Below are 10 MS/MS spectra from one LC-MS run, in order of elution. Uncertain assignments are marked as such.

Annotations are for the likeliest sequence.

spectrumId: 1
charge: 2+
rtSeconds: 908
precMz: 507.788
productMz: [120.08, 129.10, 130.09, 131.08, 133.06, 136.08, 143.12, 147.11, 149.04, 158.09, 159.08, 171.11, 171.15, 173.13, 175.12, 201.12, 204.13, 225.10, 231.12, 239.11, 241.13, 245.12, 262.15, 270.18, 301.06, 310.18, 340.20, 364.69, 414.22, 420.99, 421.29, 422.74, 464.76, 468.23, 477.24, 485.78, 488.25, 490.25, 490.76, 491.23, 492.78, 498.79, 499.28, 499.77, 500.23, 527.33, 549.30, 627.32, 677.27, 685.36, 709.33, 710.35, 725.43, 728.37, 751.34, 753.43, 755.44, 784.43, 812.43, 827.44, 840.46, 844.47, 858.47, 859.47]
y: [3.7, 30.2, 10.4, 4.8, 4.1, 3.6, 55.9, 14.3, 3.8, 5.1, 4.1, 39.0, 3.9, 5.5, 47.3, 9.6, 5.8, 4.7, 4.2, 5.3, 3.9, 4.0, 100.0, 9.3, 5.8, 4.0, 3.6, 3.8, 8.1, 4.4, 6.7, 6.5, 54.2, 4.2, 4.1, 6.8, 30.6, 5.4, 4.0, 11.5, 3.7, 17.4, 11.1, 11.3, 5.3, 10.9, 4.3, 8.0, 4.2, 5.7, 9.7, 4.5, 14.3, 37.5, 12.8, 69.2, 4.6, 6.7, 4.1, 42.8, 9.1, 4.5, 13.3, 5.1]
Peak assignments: y1 +R = 175.12; y2 +S = 262.15; y4 +PE = 488.25; y7 +VTR = 844.47; y7++ = 422.74; b2 +AV = 171.11; b3 +V = 270.18; b5 +TR = 527.33; b7 +PE = 753.43; b8 +S = 840.46; y1-NH3 = 158.09; y2-NH3 = 245.12; y5-NH3 = 627.32; y6-NH3 = 728.37; y6-NH3++ = 364.69; y7-NH3 = 827.44; y7-NH3++ = 414.22; a2 = 143.12; a7 = 725.43; parent-H2O++ = 498.79; int(VT-CO) = 173.13; int(VT) = 201.12
ID: AVVTRPESR
Estimated confidence: probable

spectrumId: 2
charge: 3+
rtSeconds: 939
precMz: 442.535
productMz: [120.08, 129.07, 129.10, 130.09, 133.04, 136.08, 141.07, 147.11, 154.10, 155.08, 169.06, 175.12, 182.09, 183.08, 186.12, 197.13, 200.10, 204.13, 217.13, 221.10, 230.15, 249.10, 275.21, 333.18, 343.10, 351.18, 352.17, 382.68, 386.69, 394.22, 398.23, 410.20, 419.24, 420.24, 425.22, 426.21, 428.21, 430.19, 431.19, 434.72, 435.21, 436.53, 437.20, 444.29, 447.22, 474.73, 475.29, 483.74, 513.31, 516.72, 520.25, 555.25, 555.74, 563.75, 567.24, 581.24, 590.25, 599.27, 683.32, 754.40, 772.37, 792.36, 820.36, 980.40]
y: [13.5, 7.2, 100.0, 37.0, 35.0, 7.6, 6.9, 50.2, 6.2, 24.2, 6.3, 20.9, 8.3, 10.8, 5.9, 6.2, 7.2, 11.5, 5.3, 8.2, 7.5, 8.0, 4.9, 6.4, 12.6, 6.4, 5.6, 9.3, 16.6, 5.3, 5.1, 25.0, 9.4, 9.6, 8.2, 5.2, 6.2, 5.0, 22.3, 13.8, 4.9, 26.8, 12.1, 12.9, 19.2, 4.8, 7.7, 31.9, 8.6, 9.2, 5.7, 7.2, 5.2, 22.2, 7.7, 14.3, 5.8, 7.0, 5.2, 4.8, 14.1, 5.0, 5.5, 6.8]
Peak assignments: y1 +K = 147.11; y3 +GE = 333.18; y4 +N = 447.22; y7++ +TRN[Deamidated] = 410.20; y8++ +F = 483.74; y9++ +C[Carbamidomethyl] = 563.75; y10++ +A = 599.27; b2 +QA = 200.10; b6++ = 382.68; b10++ = 590.25; y1-H2O = 129.10; y1-NH3 = 130.09; y4-NH3 = 430.19; y8-H2O++ = 474.73; b2-H2O = 182.09; b2-NH3 = 183.08; b3-NH3 = 343.10; b7-H2O++ = 431.19; b9-H2O++ = 516.72; b10-H2O++ = 581.24; parent-H2O+++ = 436.53; int(FTRN[Deamidated]) = 520.25; F immonium = 120.08; C(cam) immonium = 133.04
ID: QAC[Carbamidomethyl]FTRN[Deamidated]NGEK
Estimated confidence: likely
Runners-up: QAC[Carbamidomethyl]FTRNN[Deamidated]GEK (unlikely)
Too few site-determining ions to place the modification firmly.

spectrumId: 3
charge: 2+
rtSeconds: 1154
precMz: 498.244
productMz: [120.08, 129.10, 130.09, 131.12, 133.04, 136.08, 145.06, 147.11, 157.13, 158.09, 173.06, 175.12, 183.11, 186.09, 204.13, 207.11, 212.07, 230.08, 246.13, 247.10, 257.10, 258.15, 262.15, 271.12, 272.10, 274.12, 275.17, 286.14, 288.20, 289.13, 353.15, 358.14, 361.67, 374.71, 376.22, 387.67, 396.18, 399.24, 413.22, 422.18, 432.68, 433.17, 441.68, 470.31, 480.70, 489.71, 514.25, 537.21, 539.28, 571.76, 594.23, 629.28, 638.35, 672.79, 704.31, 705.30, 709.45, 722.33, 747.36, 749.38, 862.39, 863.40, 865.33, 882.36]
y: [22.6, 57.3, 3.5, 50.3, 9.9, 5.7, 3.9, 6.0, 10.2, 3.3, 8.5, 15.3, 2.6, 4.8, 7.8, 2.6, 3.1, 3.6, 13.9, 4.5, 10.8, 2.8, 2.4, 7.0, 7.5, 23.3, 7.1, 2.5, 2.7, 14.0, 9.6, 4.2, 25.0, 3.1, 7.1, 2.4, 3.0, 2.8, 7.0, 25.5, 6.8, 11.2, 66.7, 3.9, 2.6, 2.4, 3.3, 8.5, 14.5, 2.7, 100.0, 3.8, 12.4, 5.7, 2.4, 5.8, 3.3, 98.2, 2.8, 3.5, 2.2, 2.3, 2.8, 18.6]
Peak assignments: y1 +K = 147.11; y2 +G = 204.13; y3 +A = 275.17; y4 +T = 376.22; y5 +Y = 539.28; y6 +V = 638.35; b2 +DG = 173.06; b3 +G = 230.08; b4 +Q = 358.14; y1-H2O = 129.10; y1-NH3 = 130.09; y3-NH3 = 258.15; y7-NH3 = 749.38; y7-H2O++ = 374.71; b3-H2O = 212.07; a2 = 145.06; Y immonium = 136.08
ID: DGGQVYTAGK
Estimated confidence: probable

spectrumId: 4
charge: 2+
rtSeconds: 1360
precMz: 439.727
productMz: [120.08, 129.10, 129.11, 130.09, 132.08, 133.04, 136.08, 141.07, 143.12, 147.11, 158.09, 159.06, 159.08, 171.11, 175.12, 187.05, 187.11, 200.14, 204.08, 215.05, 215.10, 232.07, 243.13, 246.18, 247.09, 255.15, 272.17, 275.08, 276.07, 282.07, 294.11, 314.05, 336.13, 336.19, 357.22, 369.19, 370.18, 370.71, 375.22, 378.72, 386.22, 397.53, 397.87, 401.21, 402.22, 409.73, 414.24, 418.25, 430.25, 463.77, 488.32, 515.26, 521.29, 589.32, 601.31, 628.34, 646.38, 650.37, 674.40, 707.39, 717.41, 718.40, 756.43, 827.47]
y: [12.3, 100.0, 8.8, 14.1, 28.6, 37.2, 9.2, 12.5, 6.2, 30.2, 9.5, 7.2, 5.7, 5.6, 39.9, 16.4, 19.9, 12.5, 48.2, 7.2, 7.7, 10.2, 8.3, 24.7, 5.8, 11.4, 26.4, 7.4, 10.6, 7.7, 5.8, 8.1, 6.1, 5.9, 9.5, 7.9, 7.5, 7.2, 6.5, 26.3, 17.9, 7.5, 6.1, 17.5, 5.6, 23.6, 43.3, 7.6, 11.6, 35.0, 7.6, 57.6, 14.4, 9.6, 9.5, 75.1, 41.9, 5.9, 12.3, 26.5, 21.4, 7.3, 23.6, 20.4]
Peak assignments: y1 +K = 147.11; y2 +V = 246.18; y3 +E = 375.22; y6 +GTL = 646.38; y7 +A = 717.41; b2 +C[Carbamidomethyl]A = 232.07; y1-H2O = 129.10; y1-NH3 = 130.09; y3-H2O = 357.22; a1 = 133.04; a2 = 204.08
ID: C[Carbamidomethyl]AGTLEVK at M+1
Estimated confidence: confident

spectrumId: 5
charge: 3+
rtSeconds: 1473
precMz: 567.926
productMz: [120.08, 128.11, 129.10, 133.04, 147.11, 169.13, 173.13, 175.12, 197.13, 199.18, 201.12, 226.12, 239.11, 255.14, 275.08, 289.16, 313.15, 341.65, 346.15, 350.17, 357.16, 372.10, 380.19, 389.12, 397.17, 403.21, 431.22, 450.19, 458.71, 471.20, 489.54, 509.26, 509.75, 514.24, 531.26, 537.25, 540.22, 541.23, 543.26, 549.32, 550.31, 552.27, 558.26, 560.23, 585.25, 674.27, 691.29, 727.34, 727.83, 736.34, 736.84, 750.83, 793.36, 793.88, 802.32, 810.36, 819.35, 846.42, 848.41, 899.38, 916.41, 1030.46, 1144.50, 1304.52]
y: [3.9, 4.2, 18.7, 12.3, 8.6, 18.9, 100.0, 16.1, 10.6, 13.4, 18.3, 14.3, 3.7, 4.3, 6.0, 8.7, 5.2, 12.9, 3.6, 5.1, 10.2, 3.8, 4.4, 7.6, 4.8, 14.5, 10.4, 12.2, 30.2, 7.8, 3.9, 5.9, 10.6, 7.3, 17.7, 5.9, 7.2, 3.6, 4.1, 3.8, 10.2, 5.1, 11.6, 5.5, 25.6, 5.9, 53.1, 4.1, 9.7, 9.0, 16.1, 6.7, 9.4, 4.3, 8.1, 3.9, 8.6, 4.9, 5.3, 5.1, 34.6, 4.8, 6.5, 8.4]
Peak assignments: y1 +R = 175.12; y3 +GG = 289.16; y4 +N = 403.21; y5 +Q = 531.26; y6 +C[Carbamidomethyl] = 691.29; y6++ = 346.15; y7 +Q = 819.35; y8 +P = 916.41; y8++ = 458.71; y10 +NN = 1144.50; y11 +C[Carbamidomethyl] = 1304.52; y13++ +PV = 750.83; b2 +SI = 201.12; y5-NH3 = 514.24; y6-NH3 = 674.27; y7-NH3 = 802.32; y8-NH3 = 899.38; y8-NH3++ = 450.19; a2 = 173.13; int(PV-CO) = 169.13; int(PV) = 197.13; int(PQ) = 226.12; int(C[Carbamidomethyl]N) = 275.08; int(PVC[Carbamidomethyl]) = 357.16; int(C[Carbamidomethyl]NN) = 389.12; int(PVC[Carbamidomethyl]N) = 471.20; int(PVC[Carbamidomethyl]NN) = 585.25; C(cam) immonium = 133.04
ID: SIPVC[Carbamidomethyl]NNPQC[Carbamidomethyl]QNGGR at M+1
Estimated confidence: confident

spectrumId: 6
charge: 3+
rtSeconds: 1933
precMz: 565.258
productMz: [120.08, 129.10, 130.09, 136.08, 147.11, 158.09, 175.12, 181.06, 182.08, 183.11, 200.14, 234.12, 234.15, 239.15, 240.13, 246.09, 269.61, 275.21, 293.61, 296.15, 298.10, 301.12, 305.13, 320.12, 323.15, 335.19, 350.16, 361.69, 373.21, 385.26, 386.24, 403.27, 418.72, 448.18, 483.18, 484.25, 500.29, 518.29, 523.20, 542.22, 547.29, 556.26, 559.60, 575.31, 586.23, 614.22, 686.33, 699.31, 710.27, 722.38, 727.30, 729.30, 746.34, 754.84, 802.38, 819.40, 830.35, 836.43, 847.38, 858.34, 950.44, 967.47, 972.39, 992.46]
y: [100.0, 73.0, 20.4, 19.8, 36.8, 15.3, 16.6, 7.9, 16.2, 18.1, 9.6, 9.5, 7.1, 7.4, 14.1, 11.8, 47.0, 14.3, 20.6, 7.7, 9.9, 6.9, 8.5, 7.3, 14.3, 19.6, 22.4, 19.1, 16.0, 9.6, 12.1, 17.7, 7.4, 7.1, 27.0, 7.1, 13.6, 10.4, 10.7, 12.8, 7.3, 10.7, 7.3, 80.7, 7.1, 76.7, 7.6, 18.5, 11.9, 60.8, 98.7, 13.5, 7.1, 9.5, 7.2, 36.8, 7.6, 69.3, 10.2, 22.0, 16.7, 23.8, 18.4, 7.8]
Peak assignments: y1 +K = 147.11; y2 +K = 275.21; y3 +Q = 403.27; y4 +D = 518.29; y5 +G = 575.31; y6 +F = 722.38; y6++ = 361.69; y7 +N = 836.43; y7++ = 418.72; y8 +M = 967.47; y12++ = 754.84; b3 +NAH = 323.15; b4 +C[Carbamidomethyl] = 483.18; b5 +M = 614.22; b6 +L = 727.30; b7 +M = 858.34; b8 +N = 972.39; y1-H2O = 129.10; y1-NH3 = 130.09; y3-H2O = 385.26; y3-NH3 = 386.24; y7-NH3 = 819.40; y8-NH3 = 950.44; b3-H2O = 305.13; b6-NH3 = 710.27; a2 = 158.09; a6 = 699.31; a7 = 830.35; parent++ = 847.38; int(MN) = 246.09; int(HC[Carbamidomethyl]) = 298.10; int(GDQ) = 301.12; int(FGD) = 320.12; int(HC[Carbamidomethyl]ML) = 542.22; F immonium = 120.08
ID: NAHC[Carbamidomethyl]MLMNFGDQKK
Estimated confidence: confident

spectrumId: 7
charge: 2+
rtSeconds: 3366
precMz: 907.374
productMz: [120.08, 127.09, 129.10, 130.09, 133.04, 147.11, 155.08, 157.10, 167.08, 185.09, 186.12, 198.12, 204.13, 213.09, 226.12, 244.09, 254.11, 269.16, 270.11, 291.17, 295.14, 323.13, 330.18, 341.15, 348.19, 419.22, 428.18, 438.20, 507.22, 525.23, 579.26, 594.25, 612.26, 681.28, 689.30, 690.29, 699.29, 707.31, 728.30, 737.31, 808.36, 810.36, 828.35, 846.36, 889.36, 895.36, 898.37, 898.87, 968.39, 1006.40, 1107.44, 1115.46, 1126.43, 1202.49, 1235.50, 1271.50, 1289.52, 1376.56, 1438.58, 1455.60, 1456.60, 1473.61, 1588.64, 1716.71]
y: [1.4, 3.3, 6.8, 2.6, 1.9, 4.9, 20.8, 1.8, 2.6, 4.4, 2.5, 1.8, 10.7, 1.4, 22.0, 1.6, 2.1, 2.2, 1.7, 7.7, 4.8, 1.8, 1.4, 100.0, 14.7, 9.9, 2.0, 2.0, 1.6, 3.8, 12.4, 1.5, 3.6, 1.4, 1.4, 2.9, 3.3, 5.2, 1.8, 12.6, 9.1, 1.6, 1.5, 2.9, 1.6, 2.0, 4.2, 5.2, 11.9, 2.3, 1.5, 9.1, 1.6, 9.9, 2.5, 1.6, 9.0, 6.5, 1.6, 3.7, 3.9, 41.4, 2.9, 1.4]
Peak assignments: y1 +K = 147.11; y2 +G = 204.13; y3 +S = 291.17; y4 +G = 348.19; y5 +A = 419.22; y6 +C[Carbamidomethyl] = 579.26; y7 +Q = 707.31; y8 +T = 808.36; y9 +C[Carbamidomethyl] = 968.39; y10 +F = 1115.46; y11 +S = 1202.49; y12 +S = 1289.52; y13 +S = 1376.56; y14 +P = 1473.61; y14++ = 737.31; y15 +D = 1588.64; y17 +GA = 1716.71; b2 +PG = 155.08; b3 +A = 226.12; b4 +D = 341.15; b5 +P = 438.20; b6 +S = 525.23; b7 +S = 612.26; b8 +S = 699.29; b9 +F = 846.36; b10 +C[Carbamidomethyl] = 1006.40; b11 +T = 1107.44; b12 +Q = 1235.50; y1-H2O = 129.10; y1-NH3 = 130.09; y2-H2O = 186.12; y4-H2O = 330.18; y7-H2O = 689.30; y7-NH3 = 690.29; y12-H2O = 1271.50; y14-H2O = 1455.60; y14-NH3 = 1456.60; y14-H2O++ = 728.30; b4-H2O = 323.13; b6-H2O = 507.22; b7-H2O = 594.25; b8-H2O = 681.28; b9-H2O = 828.35; a2 = 127.09; a3 = 198.12; parent-H2O++ = 898.37; parent-NH3++ = 898.87; int(PS-CO) = 157.10; int(PS-H2O) = 167.08; int(PS) = 185.09; int(DP) = 213.09; int(GAD) = 244.09; F immonium = 120.08; C(cam) immonium = 133.04
ID: PGADPSSSFC[Carbamidomethyl]TQC[Carbamidomethyl]AGSGK
Estimated confidence: confident

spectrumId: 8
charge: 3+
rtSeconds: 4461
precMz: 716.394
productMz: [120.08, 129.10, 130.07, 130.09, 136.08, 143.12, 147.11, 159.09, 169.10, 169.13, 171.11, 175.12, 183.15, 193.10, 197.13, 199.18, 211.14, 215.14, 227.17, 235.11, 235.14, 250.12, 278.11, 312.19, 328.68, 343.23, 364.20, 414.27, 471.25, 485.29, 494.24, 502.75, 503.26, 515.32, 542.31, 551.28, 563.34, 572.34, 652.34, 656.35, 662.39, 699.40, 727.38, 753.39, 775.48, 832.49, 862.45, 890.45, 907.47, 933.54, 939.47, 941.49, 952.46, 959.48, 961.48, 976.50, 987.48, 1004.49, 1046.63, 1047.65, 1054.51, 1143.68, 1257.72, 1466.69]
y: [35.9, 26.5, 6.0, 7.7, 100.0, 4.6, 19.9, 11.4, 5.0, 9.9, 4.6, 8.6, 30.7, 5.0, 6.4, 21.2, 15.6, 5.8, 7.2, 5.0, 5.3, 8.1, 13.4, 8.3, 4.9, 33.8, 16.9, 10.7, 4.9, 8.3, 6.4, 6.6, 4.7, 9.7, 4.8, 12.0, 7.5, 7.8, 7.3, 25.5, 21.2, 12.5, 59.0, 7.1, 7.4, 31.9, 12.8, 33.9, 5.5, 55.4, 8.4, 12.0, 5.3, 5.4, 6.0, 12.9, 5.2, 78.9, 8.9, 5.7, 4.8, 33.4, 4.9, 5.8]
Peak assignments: y1 +K = 147.11; y3 +PV = 343.23; y4 +A = 414.27; y5 +T = 515.32; y6 +F = 662.39; y8 +GI = 832.49; y9 +T = 933.54; y10 +L = 1046.63; y11 +P = 1143.68; y11++ = 572.34; y12 +N = 1257.72; b4 = 485.29; b5 +G = 542.31; b6 +N = 656.35; b6++ = 328.68; b7 +A = 727.38; b7++ = 364.20; b8 +Y = 890.45; b9 +N = 1004.49; b9++ = 502.75; b10++ +P = 551.28; y1-H2O = 129.10; y1-NH3 = 130.09; y11-H2O++ = 563.34; b9-NH3++ = 494.24; a8 = 862.45; a9 = 976.50; int(IG-CO) = 143.12; int(AP) = 169.10; int(PV-CO) = 169.13; int(IG) = 171.11; int(PL-CO) = 183.15; int(PV) = 197.13; int(PL) = 211.14; int(LT) = 215.14; int(YN-CO) = 250.12; int(YN) = 278.11; int(PLT) = 312.19; F immonium = 120.08; Y immonium = 136.08
ID: RTNIGNAYNPLTGIFTAPVK
Estimated confidence: confident

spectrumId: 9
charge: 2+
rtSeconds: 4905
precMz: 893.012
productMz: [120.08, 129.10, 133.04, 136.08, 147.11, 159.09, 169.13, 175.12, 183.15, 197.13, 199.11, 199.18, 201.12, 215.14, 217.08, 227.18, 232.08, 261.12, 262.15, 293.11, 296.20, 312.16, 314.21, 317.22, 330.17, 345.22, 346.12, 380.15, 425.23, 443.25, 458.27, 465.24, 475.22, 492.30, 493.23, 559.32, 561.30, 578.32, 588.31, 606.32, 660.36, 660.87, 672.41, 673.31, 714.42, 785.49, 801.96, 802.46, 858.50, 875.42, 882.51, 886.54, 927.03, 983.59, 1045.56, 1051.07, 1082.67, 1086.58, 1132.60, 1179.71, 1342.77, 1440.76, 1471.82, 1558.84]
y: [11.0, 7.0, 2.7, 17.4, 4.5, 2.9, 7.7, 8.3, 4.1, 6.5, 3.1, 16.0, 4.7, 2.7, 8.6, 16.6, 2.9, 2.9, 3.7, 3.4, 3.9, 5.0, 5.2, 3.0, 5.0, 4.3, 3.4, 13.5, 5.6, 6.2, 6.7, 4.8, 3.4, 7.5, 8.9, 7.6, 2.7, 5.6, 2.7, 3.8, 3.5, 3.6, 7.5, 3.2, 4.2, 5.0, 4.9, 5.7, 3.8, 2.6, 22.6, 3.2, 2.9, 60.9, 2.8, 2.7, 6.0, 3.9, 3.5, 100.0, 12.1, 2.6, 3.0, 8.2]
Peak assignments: y1 +R = 175.12; y4 +PSV = 458.27; y5 +T = 559.32; y6 +I = 672.41; y7 +I = 785.49; y8 +T = 886.54; y9 +P = 983.59; y9++ = 492.30; y10 +V = 1082.67; y11 +P = 1179.71; y12 +Y = 1342.77; y13 +Q[Deamidated] = 1471.82; y14 +S = 1558.84; b2 +IL = 227.18; b3 +S = 314.21; b4 +Q[Deamidated] = 443.25; b5 +Y = 606.32; b3-H2O = 296.20; b5-H2O = 588.31; a2 = 199.18; a5 = 578.32; int(PV-CO) = 169.13; int(PV) = 197.13; int(PT) = 199.11; int(LS) = 201.12; int(TI) = 215.14; int(SQ[Deamidated]) = 217.08; int(YP) = 261.12; int(Q[Deamidated]Y) = 293.11; int(LSQ[Deamidated]-H2O) = 312.16; int(LSQ[Deamidated]) = 330.17; int(SQ[Deamidated]Y) = 380.15; int(LSQ[Deamidated]Y) = 493.23; Y immonium = 136.08
ID: ILSQ[Deamidated]YPVPTIITPSVR
Estimated confidence: confident

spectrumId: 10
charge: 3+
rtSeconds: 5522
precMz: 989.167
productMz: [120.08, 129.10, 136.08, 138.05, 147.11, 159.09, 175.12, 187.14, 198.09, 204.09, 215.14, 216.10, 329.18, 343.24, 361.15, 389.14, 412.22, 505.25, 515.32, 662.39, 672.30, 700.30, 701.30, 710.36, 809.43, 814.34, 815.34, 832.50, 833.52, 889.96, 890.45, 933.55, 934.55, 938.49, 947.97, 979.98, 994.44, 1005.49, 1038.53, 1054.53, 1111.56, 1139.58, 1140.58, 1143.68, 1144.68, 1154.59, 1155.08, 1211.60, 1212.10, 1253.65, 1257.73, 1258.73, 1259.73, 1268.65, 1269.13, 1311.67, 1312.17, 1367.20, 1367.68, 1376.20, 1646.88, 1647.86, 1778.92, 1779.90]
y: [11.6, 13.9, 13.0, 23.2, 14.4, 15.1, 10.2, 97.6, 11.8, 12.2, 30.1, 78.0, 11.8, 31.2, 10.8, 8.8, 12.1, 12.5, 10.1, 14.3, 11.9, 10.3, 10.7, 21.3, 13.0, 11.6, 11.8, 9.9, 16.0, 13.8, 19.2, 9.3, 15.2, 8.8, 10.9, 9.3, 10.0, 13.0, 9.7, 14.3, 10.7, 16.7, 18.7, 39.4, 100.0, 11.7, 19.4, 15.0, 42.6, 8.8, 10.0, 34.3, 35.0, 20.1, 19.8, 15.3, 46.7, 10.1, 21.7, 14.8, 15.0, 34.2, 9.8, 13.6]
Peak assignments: y1 +R = 175.12; y5 = 710.36; y6 +V = 809.43; y7 +Q[Deamidated] = 938.49; y9 +TT = 1140.58; y10 +I = 1253.65; y15 = 1779.90; y15++ = 890.45; y16++ +D = 947.97; y17++ +D = 1005.49; y19++ +LV = 1111.56; y20++ +S = 1155.08; y21++ +N = 1212.10; y22++ +I = 1268.65; y23++ +S = 1312.17; y24++ +Q = 1376.20; b2 +TL = 215.14; y24-H2O++ = 1367.20; y24-NH3++ = 1367.68; b4-H2O = 412.22; b10-NH3 = 1054.53; a2 = 187.14; int(LQS) = 329.18; F immonium = 120.08; W immonium = 159.09
ID: TLQSINSLVDDGPKDEITTQ[Deamidated]VWTFTR
Estimated confidence: probable

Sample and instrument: Species of origin: Dicentrarchus labrax. Sample conditions: material: blood serum. Enzyme used for proteolysis: trypsin. Instrument = Orbitrap Exploris 480.